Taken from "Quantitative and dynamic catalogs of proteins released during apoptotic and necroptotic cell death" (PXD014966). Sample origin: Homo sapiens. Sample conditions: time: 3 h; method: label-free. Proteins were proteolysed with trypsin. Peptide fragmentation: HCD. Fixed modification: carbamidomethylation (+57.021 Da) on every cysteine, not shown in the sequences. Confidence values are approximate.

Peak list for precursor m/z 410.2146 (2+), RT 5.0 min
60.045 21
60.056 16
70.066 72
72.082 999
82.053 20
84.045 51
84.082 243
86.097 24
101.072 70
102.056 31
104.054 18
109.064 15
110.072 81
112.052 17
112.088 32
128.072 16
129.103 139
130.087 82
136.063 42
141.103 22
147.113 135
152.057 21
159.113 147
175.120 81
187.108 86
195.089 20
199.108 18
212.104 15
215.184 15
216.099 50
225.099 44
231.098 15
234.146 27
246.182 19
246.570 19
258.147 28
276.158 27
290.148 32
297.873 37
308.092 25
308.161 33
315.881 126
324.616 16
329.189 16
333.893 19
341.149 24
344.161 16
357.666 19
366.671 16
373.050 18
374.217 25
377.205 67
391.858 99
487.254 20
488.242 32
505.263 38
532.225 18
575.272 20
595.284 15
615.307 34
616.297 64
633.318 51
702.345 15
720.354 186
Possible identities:
1. VSQQTEK (99%)
Elemental formula: C33H58N10O14 | Precursor error: +1.5 ppm | Intensity explained: 69% | Backbone bonds with an ion: 6 of 6 | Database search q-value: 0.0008 | Protein: Programmed cell death protein 5 (PDCD5, O14737) | Position in protein: 99-105 | Protein's organism: Homo sapiens | Measured neutral mass: 818.415 Da | Residues whose order the peaks leave open: none
Identified fragments: 147.113 = y1 +K, 276.158 = y2 +E, 377.205 = y3 +T, 505.263 = y4 +Q, 633.318 = y5 +Q, 720.354 = y6 +S, 187.108 = b2 +VS, 129.103 = y1-H2O, 130.087 = y1-NH3, 258.147 = y2-H2O, 487.254 = y4-H2O, 488.242 = y4-NH3, 615.307 = y5-H2O, 616.297 = y5-NH3, 308.161 = y5-H2O^2, 702.345 = y6-H2O, 159.113 = a2, 216.099 = SQ internal, 231.098 = TE internal, 60.045 = Imm-S, 72.082 = Imm-V, 84.045 = Imm-E-H2O, 84.082 = Imm-K-NH3, 101.072 = Imm-Q, 102.056 = Imm-E